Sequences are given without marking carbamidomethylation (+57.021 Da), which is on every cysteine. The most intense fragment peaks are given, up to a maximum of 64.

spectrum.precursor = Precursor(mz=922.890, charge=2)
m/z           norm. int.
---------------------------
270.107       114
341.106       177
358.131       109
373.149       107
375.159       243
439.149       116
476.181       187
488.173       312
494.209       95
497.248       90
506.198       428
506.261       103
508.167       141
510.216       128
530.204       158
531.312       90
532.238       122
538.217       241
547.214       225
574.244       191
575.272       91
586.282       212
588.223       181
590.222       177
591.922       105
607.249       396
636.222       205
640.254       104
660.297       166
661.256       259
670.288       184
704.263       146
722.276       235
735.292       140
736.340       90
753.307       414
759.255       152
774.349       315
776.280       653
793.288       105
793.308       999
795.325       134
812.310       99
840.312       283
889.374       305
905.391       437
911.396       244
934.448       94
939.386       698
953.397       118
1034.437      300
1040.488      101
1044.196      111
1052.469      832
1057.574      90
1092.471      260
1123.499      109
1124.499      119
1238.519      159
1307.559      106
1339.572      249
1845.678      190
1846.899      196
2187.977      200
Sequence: VCMFSQWIADTMQNN (confidence 0.99)
Molecular formula: C78H117N21O25S3
Order taken from the database: V1-F4, S5-Q6, Q13-N15
Annotated peaks:
ion	m/z
y3	375.159
y4	506.198
y5	607.249
y6	722.276
y7	793.308
y9	1092.471
y11	1307.559
b4	538.217
b6	753.307
b7	939.386
b8	1052.469
b9	1123.499
b10	1238.519
b11	1339.572
y3-NH3	358.131
y5-NH3	590.222
y6-H2O	704.263
y7-NH3	776.280
y8-NH3	889.374
b6-H2O	735.292
b8-H2O	1034.437
a4	510.216
int. DTMQ	476.181
b9+i	1124.499

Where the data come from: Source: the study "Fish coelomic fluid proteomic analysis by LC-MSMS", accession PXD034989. The sample was digested using trypsin. Acquisition was done on timsTOF Pro.